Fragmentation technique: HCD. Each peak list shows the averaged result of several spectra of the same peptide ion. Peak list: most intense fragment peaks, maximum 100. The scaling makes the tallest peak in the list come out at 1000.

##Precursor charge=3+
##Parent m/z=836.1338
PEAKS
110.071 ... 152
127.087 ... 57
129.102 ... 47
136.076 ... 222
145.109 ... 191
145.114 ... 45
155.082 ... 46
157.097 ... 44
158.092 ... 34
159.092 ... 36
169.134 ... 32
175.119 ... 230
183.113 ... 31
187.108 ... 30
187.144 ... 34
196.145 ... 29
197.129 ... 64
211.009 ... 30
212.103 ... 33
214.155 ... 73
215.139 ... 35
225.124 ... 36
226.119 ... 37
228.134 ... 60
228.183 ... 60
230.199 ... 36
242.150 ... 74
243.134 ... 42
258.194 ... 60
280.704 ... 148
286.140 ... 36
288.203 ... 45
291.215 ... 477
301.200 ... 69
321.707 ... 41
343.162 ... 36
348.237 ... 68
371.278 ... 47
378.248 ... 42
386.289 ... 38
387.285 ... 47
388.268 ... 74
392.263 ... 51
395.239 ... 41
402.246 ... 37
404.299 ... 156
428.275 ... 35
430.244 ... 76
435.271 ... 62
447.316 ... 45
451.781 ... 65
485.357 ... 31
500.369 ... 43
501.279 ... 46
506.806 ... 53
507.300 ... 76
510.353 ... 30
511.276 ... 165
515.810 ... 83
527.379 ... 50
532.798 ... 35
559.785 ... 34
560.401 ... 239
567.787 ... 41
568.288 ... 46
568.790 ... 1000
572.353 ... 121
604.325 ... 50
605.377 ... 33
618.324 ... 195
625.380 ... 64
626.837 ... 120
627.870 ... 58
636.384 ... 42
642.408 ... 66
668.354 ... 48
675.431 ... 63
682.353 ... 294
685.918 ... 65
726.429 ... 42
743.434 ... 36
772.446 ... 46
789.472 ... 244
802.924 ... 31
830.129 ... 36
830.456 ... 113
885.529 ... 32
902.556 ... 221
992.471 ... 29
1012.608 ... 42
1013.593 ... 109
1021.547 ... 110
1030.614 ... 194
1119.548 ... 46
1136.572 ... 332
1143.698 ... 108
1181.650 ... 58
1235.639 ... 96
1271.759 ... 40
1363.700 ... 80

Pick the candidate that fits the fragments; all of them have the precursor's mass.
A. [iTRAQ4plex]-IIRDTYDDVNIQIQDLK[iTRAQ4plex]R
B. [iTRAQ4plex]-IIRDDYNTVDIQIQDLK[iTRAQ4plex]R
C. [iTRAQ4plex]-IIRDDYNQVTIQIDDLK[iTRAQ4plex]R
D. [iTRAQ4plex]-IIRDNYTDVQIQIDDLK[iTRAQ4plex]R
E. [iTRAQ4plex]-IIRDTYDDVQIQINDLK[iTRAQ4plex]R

E, which is [iTRAQ4plex]-IIRDTYDDVQIQINDLK[iTRAQ4plex]R.

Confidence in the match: confident
Annotation: 175.119 is y1, 447.316 is y2, 560.401 is y3, 280.704 is y3(2+), 675.431 is y4, 789.472 is y5, 395.239 is y5(2+), 902.556 is y6, 451.781 is y6(2+), 1030.614 is y7, 515.810 is y7(2+), 1143.698 is y8, 572.353 is y8(2+), 1271.759 is y9, 636.384 is y9(2+), 685.918 is y10(2+), 258.194 is b1, 371.278 is b2, 527.379 is b3, 642.408 is b4, 321.707 is b4(2+), 1021.547 is b7, 511.276 is b7(2+), 1136.572 is b8, 568.790 is b8(2+), 1235.639 is b9, 618.324 is b9(2+), 1363.700 is b10, 682.353 is b10(2+), 802.924 is b12(2+), 158.092 is y1-NH3, 772.446 is y5-NH3, 885.529 is y6-NH3, 1012.608 is y7-H2O, 1013.593 is y7-NH3, 506.806 is y7-H2O(2+), 507.300 is y7-NH3(2+), 627.870 is y9-NH3(2+), 510.353 is b3-NH3, 625.380 is b4-NH3, 726.429 is b5-NH3, 1119.548 is b8-NH3, 559.785 is b8-H2O(2+), 230.199 is a1, 830.129 is prec-H2O(3+), 830.456 is prec-NH3(3+), 214.155 is internal QI-CO, 228.134 is internal VQ, 242.150 is internal QI, 343.162 is internal DVQ, 386.289 is internal LK[iTRAQ4plex], 136.076 is immonium Y, 145.109 is intact tag